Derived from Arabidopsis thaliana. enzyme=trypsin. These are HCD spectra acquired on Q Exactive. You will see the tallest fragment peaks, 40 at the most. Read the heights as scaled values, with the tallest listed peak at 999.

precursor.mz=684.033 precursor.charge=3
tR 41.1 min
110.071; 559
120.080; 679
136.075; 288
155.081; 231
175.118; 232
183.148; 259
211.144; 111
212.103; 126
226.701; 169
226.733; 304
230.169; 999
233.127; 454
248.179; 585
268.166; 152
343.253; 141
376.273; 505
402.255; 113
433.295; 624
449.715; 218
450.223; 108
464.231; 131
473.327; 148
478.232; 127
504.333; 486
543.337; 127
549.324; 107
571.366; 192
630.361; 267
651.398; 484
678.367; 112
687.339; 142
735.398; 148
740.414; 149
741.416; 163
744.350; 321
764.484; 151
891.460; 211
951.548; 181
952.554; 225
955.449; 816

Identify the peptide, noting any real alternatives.
(+229.16)-M(+15.99)FYGPGGPYALFAGK(+229.16) 99%

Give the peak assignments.
120.080 = immonium F; 136.075 = immonium Y; 212.103 = internal GPG; 230.169 = intact tag; 376.273 = y1; 433.295 = y2; 504.333 = y3; 651.398 = y4; 687.339 = b3; 744.350 = b4; 764.484 = y5; 891.460 = b7-64; 955.449 = b7

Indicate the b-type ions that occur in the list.
b3, b4 and b7.

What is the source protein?
Membrane steroid-binding protein 1 (MSBP1, Q9XFM6), residues 108 to 122; it is shared, with other genes numbering 5.

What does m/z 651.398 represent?
m/z 651.398 is identified as y4, representing the last 4 residues (FAGK), charge 1+.

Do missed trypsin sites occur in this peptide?
None.